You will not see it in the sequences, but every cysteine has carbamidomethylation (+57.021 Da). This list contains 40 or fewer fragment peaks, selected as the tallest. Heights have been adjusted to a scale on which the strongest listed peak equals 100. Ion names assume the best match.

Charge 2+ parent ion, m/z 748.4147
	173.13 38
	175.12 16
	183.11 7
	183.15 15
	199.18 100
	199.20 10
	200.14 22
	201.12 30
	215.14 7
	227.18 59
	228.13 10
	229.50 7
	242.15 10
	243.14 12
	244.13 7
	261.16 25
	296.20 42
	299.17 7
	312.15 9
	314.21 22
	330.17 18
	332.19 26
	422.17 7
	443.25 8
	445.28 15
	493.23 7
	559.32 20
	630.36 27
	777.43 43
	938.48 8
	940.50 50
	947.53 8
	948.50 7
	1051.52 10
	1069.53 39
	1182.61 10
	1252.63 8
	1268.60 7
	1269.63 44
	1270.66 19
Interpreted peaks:
261.16 y2
332.19 y3
445.28 y4
559.32 y5
630.36 y6
777.43 y7
940.50 y8
1069.53 y9
1182.61 y10
227.18 b2
314.21 b3
244.13 y2-17
1051.52 y9-18
1252.63 y11-17
296.20 b3-18
199.18 a2
173.13 LS-28 internal
183.11 LS-18 internal
200.14 NI-28 internal
201.12 LS internal
215.14 LE-28 internal
228.13 NI internal
243.14 LE internal
299.17 ANI internal
312.15 SLE-18 internal
330.17 SLE internal
443.25 LSLE internal
Top hit: LLSLEYFANIANK
Confidence in the match: very high
Modifications: none | Formula: C70H110N16O20 | Share of listed intensity explained: 80% | Measured neutral mass: 1494.815 Da | Stretches of unproven order: N12-K13

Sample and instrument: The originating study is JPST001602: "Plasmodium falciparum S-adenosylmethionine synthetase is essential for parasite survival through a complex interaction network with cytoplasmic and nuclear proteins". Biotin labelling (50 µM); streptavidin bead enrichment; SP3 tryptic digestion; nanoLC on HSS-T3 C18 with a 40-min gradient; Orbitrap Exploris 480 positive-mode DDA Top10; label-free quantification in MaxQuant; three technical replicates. Conditions of this sample: organism: Plasmodium falciparum; strain: NF54; extract: streptavidin pull-down of biotinylated proteins; method: nanoLC-MS/MS Orbitrap Exploris 480 DDA positive mode. Proteins were proteolysed with trypsin. Precursor fragmentation: HCD.